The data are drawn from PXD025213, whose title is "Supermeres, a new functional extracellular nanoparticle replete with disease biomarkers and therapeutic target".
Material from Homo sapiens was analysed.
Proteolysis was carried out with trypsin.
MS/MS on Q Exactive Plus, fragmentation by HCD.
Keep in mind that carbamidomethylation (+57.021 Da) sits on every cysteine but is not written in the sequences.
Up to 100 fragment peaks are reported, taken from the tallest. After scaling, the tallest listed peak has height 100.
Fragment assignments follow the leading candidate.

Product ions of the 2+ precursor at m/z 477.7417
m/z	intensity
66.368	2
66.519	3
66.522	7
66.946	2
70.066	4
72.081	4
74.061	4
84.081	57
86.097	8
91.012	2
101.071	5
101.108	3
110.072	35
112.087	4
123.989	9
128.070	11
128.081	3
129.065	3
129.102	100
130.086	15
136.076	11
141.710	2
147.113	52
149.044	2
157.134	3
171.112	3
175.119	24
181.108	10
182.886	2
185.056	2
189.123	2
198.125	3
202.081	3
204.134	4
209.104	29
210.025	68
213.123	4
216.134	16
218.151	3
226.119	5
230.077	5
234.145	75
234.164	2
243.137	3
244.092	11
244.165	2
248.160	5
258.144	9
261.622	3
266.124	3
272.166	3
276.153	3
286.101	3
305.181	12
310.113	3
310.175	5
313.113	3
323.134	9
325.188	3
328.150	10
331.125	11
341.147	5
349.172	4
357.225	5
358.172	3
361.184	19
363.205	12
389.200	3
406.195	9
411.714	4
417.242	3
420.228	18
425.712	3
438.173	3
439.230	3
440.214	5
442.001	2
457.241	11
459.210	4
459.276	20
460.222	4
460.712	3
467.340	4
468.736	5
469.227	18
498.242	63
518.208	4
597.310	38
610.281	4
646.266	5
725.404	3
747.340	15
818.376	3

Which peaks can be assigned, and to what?
175.119 -> y1 +R; 361.184 -> y3 +GE; 498.242 -> y4 +H; 597.310 -> y5 +V; 725.404 -> y6 +K; 363.205 -> y6 2+; 420.228 -> y7 2+ +N; 230.077 -> b2 +DN; 358.172 -> b3 +K; 457.241 -> b4 +V; 411.714 -> y7-NH3 2+; 341.147 -> b3-NH3; 439.230 -> b4-H2O; 440.214 -> b4-NH3; 202.081 -> a2; 468.736 -> prec-H2O 2+; 469.227 -> prec-NH3 2+; 72.081 -> immonium V; 84.081 -> immonium K-NH3; 101.108 -> immonium K; 110.072 -> immonium H; 112.087 -> immonium R-NH3

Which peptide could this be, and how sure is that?
DNKVHGER
Certainty: 0.99
Alternative assignments: none

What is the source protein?
Threonine--tRNA ligase 1, cytoplasmic (TARS1, P26639), residues 692 to 699.

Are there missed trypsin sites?
1 altogether: after K3.